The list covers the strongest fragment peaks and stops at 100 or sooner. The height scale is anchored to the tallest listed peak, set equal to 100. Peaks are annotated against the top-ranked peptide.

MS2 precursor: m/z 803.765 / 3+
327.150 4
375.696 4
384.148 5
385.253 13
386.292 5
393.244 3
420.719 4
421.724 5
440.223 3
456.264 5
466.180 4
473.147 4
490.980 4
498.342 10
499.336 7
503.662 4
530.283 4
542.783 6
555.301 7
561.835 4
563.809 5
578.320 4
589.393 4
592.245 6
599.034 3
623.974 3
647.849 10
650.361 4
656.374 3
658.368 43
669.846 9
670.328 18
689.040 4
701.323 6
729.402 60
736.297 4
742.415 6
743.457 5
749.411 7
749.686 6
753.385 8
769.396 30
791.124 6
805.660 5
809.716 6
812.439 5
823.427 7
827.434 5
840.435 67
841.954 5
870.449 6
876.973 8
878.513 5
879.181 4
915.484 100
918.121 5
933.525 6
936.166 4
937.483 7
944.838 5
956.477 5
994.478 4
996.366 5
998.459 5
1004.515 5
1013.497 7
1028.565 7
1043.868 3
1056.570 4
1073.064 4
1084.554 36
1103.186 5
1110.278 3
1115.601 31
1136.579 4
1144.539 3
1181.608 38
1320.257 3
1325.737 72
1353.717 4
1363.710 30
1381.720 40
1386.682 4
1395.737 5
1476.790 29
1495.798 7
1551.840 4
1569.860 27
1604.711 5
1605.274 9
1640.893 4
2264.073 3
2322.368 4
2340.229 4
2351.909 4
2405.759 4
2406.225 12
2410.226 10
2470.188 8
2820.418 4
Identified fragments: {"385.253": "y3 +PLR", "498.342": "y4 +L", "658.368": "y5 +C[Carbamidomethyl]", "729.402": "y6 +A", "915.484": "y7 +W", "1028.565": "y8 +I", "1115.601": "y9 +S", "1325.737": "y11 +PL", "1569.860": "y13 +PF", "1640.893": "y14 +A", "670.328": "b6", "769.396": "b7 +V", "840.435": "b8 +A", "420.719": "b8 2+", "937.483": "b9 +P", "1084.554": "b10 +F", "542.783": "b10 2+", "1181.608": "b11 +P", "647.849": "b12 2+ +L", "1381.720": "b13 +S", "956.477": "b17 2+", "1551.840": "y13-H2O", "812.439": "y14-NH3 2+", "327.150": "b6-NH3 2+", "1363.710": "b13-H2O", "1476.790": "b14-H2O", "1004.515": "b18-NH3 2+"}
Leading candidate: GHTLNFVAPFPLSIWAC[Carbamidomethyl]LPLR - 99%
Formula: C115H173N29O26S
Matched intensity: 65%
Cleavages seen: 13 of 20
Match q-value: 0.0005
From protein: MKIAA4127 protein (Bltp3a, Q570Z6)
Position in protein: 785-805
Order taken from the database: G1-F6, P19-R21

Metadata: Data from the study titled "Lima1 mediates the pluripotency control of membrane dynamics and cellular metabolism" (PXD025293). The specimen is from Mus musculus. Sample conditions: treatment: proximity-dependent biotinylation of Lima1 interactors; extract: anti-biotin antibody enrichment of biotinylated peptides. Digested with trypsin. Mass spectrometer used: timsTOF Pro. These are deconvoluted peaks, so an ion of higher charge, the precursor included, can appear at its 1+ m/z.